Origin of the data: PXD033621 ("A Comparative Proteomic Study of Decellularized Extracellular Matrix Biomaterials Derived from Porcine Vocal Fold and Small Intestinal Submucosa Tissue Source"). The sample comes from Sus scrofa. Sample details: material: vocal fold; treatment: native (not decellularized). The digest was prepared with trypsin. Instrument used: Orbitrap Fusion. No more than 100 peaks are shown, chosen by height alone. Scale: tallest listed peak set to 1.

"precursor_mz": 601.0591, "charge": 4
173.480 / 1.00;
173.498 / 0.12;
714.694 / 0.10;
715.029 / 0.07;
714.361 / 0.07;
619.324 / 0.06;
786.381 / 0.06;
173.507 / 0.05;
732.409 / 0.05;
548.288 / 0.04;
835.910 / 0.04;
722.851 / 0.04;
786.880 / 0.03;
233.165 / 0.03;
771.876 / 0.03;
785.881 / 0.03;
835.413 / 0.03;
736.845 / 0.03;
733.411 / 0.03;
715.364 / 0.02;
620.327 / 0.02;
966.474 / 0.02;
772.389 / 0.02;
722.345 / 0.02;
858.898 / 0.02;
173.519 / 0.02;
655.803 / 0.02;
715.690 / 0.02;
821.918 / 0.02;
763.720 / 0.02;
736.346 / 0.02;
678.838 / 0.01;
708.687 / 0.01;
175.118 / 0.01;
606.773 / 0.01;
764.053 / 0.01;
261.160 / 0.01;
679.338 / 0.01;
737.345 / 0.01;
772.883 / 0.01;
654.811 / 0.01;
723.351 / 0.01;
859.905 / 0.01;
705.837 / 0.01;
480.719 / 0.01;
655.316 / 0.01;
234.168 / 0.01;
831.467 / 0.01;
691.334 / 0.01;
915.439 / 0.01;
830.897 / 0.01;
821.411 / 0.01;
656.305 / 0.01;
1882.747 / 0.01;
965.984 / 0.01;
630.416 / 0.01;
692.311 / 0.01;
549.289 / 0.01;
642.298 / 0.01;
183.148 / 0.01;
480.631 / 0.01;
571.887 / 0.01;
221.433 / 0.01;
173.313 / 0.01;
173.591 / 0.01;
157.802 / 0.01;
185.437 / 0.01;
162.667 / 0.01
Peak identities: 175.118 [y1], 548.288 [y4], 619.324 [y5], 732.409 [y6], 858.898 [y16++], 915.439 [y17++], 261.160 [b2], 233.165 [a2], 234.168 [a2 isotope], 549.289 [y4 isotope], 620.327 [y5 isotope], 733.411 [y6 isotope]
Sequence: IFPLTLGSSEPAGYVVIAC(cm)LVR + a calcium ion in place of two protons (+37.947 Da) (site open), low
Neutral mass: 2400.207 Da